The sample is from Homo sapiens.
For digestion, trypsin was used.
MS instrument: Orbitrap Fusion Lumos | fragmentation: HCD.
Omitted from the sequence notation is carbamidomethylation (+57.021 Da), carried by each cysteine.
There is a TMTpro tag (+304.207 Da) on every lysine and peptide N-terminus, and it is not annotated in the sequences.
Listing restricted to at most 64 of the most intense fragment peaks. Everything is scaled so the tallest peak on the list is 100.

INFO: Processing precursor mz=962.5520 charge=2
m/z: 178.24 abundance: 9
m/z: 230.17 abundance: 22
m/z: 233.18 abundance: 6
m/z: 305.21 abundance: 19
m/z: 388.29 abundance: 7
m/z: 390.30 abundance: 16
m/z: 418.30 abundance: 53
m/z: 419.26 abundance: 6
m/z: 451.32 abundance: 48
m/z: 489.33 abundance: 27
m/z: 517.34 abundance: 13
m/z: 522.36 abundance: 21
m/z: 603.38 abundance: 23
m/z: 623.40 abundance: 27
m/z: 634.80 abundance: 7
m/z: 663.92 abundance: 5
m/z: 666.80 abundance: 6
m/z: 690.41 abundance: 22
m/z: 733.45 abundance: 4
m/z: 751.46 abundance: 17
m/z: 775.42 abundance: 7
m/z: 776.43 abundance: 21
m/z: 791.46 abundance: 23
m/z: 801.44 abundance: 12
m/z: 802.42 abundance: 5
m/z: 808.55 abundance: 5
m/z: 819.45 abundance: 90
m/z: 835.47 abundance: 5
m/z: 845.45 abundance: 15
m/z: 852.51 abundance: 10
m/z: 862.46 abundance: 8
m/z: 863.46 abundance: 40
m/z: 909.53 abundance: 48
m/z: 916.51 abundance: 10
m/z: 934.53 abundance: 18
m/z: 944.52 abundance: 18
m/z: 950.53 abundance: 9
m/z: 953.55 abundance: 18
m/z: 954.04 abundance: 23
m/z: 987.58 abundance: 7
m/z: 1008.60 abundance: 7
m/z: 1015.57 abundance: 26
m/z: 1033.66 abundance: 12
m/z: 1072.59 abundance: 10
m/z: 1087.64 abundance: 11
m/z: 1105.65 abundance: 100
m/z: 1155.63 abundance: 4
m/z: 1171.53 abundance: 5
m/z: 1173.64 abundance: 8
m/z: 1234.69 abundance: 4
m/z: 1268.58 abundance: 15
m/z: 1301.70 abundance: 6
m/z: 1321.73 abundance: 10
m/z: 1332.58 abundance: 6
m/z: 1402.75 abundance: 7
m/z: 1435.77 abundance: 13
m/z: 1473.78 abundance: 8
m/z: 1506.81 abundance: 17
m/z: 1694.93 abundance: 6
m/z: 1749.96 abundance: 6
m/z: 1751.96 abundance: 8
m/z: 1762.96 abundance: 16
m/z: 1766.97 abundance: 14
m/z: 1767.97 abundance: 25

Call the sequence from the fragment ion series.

With a charge of 2+, the precursor at m/z 962.5520 amounts to 1923.089 Da as a neutral molecule.

Starting from water plus a proton (19.018), the y series reads from the C-terminus:
y1 451.32: +432.30 = K(+304.21)
y2 522.36: +71.04 = A
y3 623.40: +101.04 = T
y4 751.46: +128.06 = Q
y5 852.51: +101.05 = T
y6 909.53: +57.02 = G
y7 1008.60: +99.07 = V
y8 1105.65: +97.05 = P
y9 1234.69: +129.04 = E
y10 1321.73: +87.04 = S
y11 1435.77: +114.04 = N
y12 1506.81: +71.04 = A
Between the last y ion and the whole peptide (MH+): 417.29 = L/I with the terminal +304.21

Series: b; read from: N-terminus; start: a proton (1.007):
b1 418.30: +417.29 = L/I with the terminal +304.21
b2 489.33: +71.03 = A
b3 603.38: +114.05 = N
b4 690.41: +87.03 = S
b5 819.45: +129.04 = E
b6 916.51: +97.06 = P
b7 1015.57: +99.06 = V
b8 1072.59: +57.02 = G
b9 1173.64: +101.05 = T
b10 1301.70: +128.06 = Q
b11 1402.75: +101.05 = T
b12 1473.78: +71.03 = A
From the last b ion to the whole peptide (MH+ - H2O): 432.31 = K(+304.21)

The matching sequence is LANSEPVGTQTAK, which has a calculated mass of 1923.092 Da. The steps do not tell L from I, so the letters chosen there are not shown by the ladders.

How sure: high
Interpreted peaks: y(8) 1105.65 | b(5) 819.45 | b(1) 418.30 | y(1) 451.32 | y(6) 909.53 | y(3) 623.40 | b(2) 489.33 | b(7) 1015.57 | b(3) 603.38 | precursor-NH3(2+) 954.04 | a(5) 791.46 | b(4) 690.41 | y(2) 522.36 | intact tag 305.21 | precursor-H2O(2+) 953.55 | y(4) 751.46 | y(12) 1506.81 | a(1) 390.30 | y(11) 1435.77 | b(5)-H2O 801.44 | y(8)-H2O 1087.64 | y(10) 1321.73 | b(6) 916.51 | y(5) 852.51 | b(8) 1072.59 | b(9) 1173.64 | b(12) 1473.78 | a(7) 987.58 | y(7) 1008.60 | b(11) 1402.75 | b(10) 1301.70 | b(5)-NH3 802.42 | b(9)-H2O 1155.63 | y(9) 1234.69 | y(4)-H2O 733.45